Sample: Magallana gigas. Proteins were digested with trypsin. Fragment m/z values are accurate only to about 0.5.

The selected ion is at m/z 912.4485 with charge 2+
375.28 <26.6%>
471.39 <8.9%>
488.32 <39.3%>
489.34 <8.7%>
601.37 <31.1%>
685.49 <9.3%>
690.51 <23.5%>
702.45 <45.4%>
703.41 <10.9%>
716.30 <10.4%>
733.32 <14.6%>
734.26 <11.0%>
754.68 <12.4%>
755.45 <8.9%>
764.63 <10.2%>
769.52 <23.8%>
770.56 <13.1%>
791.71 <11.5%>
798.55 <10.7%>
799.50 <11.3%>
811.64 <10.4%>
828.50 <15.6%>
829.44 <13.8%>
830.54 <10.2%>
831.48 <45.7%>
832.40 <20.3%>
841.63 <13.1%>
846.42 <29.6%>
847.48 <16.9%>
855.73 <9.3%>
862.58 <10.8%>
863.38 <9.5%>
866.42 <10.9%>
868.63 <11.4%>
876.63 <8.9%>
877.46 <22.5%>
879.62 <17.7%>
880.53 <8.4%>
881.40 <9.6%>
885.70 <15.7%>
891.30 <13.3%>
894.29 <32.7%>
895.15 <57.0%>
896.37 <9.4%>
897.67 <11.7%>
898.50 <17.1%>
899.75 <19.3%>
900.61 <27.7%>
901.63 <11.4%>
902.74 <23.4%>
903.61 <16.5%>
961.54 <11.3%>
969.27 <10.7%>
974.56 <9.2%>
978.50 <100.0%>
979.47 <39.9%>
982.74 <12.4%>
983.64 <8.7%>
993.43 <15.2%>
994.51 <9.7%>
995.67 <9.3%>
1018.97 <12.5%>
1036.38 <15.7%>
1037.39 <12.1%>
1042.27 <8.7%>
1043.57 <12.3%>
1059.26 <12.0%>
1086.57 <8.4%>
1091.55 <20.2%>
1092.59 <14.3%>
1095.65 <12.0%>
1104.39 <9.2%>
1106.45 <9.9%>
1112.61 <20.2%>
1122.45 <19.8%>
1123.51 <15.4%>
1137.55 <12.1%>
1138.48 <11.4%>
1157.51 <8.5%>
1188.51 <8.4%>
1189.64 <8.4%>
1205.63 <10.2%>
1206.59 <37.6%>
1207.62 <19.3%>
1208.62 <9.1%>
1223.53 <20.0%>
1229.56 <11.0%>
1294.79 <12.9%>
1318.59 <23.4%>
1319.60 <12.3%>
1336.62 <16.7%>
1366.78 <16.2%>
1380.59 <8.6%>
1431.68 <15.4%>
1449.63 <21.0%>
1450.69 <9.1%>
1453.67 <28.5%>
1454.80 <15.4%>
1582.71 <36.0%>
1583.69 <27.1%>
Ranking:
#1 LQESC[Carbamidomethyl]DIFETIINNK, 99%
Theoretical neutral mass: 1822.8771 Da
Intensity explained: 49%
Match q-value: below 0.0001
Species: Magallana gigas
Neutral mass: 1822.882 Da
Stretches of unproven order: L1-Q2, N13-K15
Fragment matches: 375.28 y3; 488.32 y4; 489.34 y4 isotope; 601.37 y5; 702.45 y6; 703.41 y6 isotope; 716.30 b6-NH3; 733.32 b6; 831.48 y7; 832.40 y7 isotope; 846.42 b7; 847.48 b7 isotope; 961.54 y8-NH3; 978.50 y8; 979.47 y8 isotope; 993.43 b8; 994.51 b8 isotope; 1091.55 y9; 1092.59 y9 isotope; 1122.45 b9; 1123.51 b9 isotope; 1189.64 y10-NH3; 1206.59 y10; 1207.62 y10 isotope; 1223.53 b10; 1318.59 b11-H2O; 1336.62 b11; 1366.78 y11; 1431.68 b12-H2O; 1449.63 b12; 1450.69 b12 isotope; 1453.67 y12; 1454.80 y12 isotope; 1582.71 y13; 1583.69 y13 isotope